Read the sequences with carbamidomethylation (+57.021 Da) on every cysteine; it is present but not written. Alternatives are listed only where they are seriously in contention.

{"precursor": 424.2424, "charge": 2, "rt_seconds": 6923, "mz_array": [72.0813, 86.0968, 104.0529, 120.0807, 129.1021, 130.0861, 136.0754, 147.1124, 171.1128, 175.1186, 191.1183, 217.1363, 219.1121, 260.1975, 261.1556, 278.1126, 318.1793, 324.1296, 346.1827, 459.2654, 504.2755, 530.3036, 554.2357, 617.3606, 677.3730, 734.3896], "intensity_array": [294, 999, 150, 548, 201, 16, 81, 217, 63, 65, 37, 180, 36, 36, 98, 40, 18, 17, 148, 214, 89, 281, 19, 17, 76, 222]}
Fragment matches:
| m/z | ion |
|---|---|
| 86.0968 | L/I immonium |
| 120.0807 | F immonium |
| 171.1128 | b2+ |
| 175.1186 | y1+ |
| 191.1183 | FA-CO internal |
| 219.1121 | FA internal |
| 318.1793 | b3+ |
| 346.1827 | y3+ |
| 459.2654 | y4+ |
| 530.3036 | y5+ |
| 677.3730 | y6+ |
| 734.3896 | y7+ |
Rank 1: LGFALGNR - confident
Modified residues: none; Monoisotopic mass: 846.4712 Da; Share of listed intensity explained: 65%; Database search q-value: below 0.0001; Protein: Acetyltransferase, GNAT family (PP_5345, Q88C38); Protein positions: 134-141; Taxon: Pseudomonas putida; Measured neutral mass: 846.470 Da; Order taken from the database: G6-N7

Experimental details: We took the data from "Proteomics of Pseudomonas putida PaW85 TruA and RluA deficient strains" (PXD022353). The analysed material came from Pseudomonas putida KT2440. Conditions of this sample: strain: PaW85 (KT2440 isogenic); material: whole cells; genotype: rluA deletion; medium: M9 glucose + casamino acids; time: mid-log phase. Protease for the digest: trypsin. Instrument = LTQ Orbitrap XL.